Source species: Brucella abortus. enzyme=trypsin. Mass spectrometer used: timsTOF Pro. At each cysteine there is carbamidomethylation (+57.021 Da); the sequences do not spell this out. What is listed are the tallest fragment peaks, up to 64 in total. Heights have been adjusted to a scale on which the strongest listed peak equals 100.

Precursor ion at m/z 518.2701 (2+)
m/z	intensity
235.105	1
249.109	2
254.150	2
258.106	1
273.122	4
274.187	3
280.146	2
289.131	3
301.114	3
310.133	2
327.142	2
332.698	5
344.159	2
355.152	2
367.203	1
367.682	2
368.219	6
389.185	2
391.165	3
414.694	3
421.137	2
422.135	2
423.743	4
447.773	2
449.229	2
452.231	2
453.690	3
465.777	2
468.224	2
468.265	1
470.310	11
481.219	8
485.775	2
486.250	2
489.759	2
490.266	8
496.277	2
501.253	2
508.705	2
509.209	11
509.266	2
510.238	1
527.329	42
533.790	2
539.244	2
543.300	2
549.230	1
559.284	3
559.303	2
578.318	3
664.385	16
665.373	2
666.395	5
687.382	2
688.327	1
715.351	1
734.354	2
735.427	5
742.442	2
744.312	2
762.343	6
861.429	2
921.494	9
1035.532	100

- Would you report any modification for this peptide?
  Yes. Modification(s): deamidation on Q4.

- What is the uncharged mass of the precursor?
  Neutral mass: 1034.526 Da; formula: (m/z − 1.00728) × 2.

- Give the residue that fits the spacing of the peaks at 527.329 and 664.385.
  Gap of 137.056 observed, consistent with residue mass 137.059 for histidine (H).

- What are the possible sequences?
  * GGGQ[Deamidated]AHGPVVR - 0.98

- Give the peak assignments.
  254.150 [GPV internal]; 258.106 [GQ[Deamidated]A internal]; 274.187 [y2]; 301.114 [b4]; 332.698 [y6^2+]; 368.219 [y7^2+]; 470.310 [y4]; 489.759 [y10^2+]; 509.209 [b6]; 509.266 [prec-H2O^2+]; 527.329 [y5]; 664.385 [y6]; 734.354 [a9]; 735.427 [y7]; 762.343 [b9]; 861.429 [b10]; 921.494 [y9]; 1035.532 [prec]